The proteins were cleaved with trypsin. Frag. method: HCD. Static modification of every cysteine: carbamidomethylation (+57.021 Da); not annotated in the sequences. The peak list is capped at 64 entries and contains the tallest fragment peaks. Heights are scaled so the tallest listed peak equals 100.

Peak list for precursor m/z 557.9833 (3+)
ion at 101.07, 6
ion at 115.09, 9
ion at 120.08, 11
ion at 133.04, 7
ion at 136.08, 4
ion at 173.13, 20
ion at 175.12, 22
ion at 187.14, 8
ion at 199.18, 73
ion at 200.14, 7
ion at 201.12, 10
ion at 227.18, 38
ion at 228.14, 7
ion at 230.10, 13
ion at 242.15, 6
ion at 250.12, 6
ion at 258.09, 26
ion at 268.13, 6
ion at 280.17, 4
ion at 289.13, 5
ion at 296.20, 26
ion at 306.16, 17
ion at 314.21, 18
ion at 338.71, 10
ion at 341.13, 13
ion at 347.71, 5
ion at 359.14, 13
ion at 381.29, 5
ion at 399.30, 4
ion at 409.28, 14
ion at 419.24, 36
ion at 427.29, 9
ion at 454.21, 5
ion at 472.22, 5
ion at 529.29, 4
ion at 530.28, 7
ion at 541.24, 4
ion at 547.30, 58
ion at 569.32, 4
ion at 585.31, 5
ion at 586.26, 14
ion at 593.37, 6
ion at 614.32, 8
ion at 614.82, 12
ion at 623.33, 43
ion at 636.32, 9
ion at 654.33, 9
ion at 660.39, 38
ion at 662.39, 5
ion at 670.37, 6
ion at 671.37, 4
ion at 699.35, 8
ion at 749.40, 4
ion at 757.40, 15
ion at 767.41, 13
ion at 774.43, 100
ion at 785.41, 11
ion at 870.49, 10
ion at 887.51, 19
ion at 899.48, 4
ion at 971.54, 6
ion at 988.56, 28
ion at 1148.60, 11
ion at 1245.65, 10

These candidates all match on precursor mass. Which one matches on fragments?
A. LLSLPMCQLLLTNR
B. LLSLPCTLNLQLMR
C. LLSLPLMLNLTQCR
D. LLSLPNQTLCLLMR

B, namely LLSLPCTLNLQLMR. For the b and y ions, the match counts are 7 for A, 14 for B, 7 for C and 9 for D.

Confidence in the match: 99%
Fragment assignments: 774.43 is y6, 199.18 is a2, 547.30 is y4, 623.33 is y10^2+, 660.39 is y5, 227.18 is b2, 419.24 is y3, 988.56 is y8, 296.20 is b3-H2O, 258.09 is int. PC, 175.12 is y1, 173.13 is int. LS-CO, 887.51 is y7, 314.21 is b3, 306.16 is y2, 757.40 is y6-NH3, 409.28 is b4-H2O, 586.26 is int. PCTLN, 767.41 is b7-H2O, 341.13 is int. PCT-H2O, 359.14 is int. PCT, 230.10 is int. PC-CO, 614.82 is y10-NH3^2+, 1148.60 is y9, 201.12 is int. LS, 1245.65 is y10, 870.49 is y7-NH3, 427.29 is b4, 699.35 is int. PCTLNL, 614.32 is y10-H2O^2+, 200.14 is int. LN-CO, 228.14 is int. LN, 530.28 is y4-NH3, 133.04 is immonium C(cam), 971.54 is y8-NH3, 242.15 is int. LQ, 101.07 is immonium Q, 289.13 is y2-NH3, 472.22 is int. LPCT, 399.30 is a4, 529.29 is y4-H2O